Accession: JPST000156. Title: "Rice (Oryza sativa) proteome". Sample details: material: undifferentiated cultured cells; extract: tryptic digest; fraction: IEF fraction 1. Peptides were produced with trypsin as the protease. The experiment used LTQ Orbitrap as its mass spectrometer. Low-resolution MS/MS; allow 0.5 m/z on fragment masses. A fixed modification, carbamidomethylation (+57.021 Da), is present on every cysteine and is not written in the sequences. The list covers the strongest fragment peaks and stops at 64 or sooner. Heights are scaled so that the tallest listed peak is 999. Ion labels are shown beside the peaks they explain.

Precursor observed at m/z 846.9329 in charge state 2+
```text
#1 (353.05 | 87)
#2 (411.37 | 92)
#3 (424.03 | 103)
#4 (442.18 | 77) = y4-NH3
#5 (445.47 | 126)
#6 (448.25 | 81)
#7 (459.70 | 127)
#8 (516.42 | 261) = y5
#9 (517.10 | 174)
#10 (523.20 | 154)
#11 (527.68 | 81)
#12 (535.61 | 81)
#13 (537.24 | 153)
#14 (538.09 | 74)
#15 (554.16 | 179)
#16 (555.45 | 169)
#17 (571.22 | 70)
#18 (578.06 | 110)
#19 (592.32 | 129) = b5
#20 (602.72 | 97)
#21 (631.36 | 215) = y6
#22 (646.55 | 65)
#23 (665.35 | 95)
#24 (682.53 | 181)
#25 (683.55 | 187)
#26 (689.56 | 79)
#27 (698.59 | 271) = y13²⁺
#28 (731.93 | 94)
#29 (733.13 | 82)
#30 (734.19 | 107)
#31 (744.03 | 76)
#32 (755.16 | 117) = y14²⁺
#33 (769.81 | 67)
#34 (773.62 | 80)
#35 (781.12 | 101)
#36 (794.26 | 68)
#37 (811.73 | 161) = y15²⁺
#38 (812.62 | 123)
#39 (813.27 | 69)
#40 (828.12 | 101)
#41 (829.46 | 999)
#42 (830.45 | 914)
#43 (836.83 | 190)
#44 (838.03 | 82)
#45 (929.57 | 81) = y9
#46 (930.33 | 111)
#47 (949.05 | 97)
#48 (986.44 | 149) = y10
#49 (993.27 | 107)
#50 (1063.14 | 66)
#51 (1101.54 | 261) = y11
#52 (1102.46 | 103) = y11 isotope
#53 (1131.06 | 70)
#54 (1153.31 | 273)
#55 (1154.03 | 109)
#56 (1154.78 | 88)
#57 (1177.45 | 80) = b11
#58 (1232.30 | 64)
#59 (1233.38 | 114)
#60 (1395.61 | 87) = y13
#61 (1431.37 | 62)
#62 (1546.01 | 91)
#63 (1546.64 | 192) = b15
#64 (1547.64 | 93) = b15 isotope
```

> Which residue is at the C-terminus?
Lysine, written K.

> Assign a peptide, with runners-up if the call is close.
ALLYMDGGQIDGNVVK (confident, 99%)

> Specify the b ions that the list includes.
b5, b11 and b15.